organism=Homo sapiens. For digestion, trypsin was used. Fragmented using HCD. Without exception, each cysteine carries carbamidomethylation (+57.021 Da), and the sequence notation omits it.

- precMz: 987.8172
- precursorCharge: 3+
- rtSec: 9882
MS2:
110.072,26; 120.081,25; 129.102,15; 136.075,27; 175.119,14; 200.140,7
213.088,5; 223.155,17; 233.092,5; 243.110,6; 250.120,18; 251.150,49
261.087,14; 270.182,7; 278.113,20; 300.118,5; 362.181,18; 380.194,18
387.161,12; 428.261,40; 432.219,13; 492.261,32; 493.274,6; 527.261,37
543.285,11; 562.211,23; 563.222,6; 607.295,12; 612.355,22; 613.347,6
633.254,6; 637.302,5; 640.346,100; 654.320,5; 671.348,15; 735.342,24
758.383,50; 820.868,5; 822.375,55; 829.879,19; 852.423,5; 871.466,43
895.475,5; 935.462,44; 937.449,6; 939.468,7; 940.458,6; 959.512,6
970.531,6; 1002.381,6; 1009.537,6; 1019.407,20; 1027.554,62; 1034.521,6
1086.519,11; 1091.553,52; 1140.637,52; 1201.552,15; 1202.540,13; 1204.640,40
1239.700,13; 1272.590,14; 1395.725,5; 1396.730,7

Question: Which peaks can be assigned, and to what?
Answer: immonium H 110.072, immonium F 120.081, y1 175.119, internal PD 213.088, a2 223.155, internal NQ 243.110, b2 251.150, internal VLG 270.182, internal PDS 300.118, b3-H2O 362.181, b3 380.194, internal GSNQ 387.161, y4-CH4SO 428.261, y4 492.261, b4 527.261, y5-CH4SO 543.285, internal PDSFD 562.211, y5 607.295, a5 612.355, internal PDSFDA 633.254, b5 640.346, y6-CH4SO 671.348, y6 735.342, y7-CH4SO 758.383, b15-H2O 2+ 820.868, y7 822.375, b15 2+ 829.879, b7 852.423, y8-CH4SO 871.466, y8 935.462, b8 939.468, y9-CH4SO 970.531, y10-CH4SO 1027.554, y9 1034.521, b9 1086.519, y10 1091.553, y11-CH4SO 1140.637, b10 1201.552, y11 1204.640, y12-CH4SO 1239.700, b11 1272.590

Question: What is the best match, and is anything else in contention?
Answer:
1. HLEFLPDSFDAGSNQVLGVLSQDGIM(ox)R: secure